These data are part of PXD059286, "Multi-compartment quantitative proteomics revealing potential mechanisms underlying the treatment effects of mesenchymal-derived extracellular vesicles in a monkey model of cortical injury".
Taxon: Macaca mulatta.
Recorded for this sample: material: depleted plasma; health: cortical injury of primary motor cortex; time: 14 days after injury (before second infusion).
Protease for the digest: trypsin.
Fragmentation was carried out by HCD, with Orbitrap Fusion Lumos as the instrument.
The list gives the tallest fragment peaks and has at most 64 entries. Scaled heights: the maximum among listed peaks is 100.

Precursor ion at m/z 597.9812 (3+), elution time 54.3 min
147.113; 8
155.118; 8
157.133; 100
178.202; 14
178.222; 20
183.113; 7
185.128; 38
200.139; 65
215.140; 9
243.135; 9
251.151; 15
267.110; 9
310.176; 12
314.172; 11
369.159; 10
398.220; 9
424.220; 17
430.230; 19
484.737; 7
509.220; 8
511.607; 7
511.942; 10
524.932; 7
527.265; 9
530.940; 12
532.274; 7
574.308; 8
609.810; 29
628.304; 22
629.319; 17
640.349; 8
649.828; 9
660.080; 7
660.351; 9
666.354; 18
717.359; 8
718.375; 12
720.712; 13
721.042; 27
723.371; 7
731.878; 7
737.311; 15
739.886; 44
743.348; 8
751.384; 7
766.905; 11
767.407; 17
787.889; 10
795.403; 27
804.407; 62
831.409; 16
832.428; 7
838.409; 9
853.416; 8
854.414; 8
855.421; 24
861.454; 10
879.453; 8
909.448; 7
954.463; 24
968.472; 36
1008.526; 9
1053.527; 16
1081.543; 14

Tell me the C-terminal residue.
That is lysine (K).

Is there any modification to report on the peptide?
The answer is no.

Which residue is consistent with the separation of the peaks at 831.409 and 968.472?
Observed difference: 137.063. Matching residue: histidine (H). Residue mass: 137.059.

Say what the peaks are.
- y1 +K, 147.113
- y2 +Y, 310.176
- y3 +N, 424.220
- y5 +HV, 660.351
- y6 +G, 717.359
- y7 +N, 831.409
- y8 +H, 968.472
- y8²⁺, 484.737
- y9 +L, 1081.543
- y10²⁺ +H, 609.810
- y11²⁺ +L, 666.354
- y12²⁺ +F, 739.886
- y13²⁺ +E, 804.407
- b2 +AL, 185.128
- b3 +E, 314.172
- y13-H2O²⁺, 795.403
- a2, 157.133
- int LE-CO, 215.140
- int LE, 243.135
- int LH, 251.151
- int FLH, 398.220
- int EFLH, 527.265

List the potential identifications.
ALEFLHLHNGHVNYK
Confidence in the match: high, 99%
Probably co-isolated: NILDRQDPPSVVVTSHQAPGEK, charge 4, m/z 597.56; its peaks: y4 430.230, y8 853.416, y9 954.463, y10 1053.527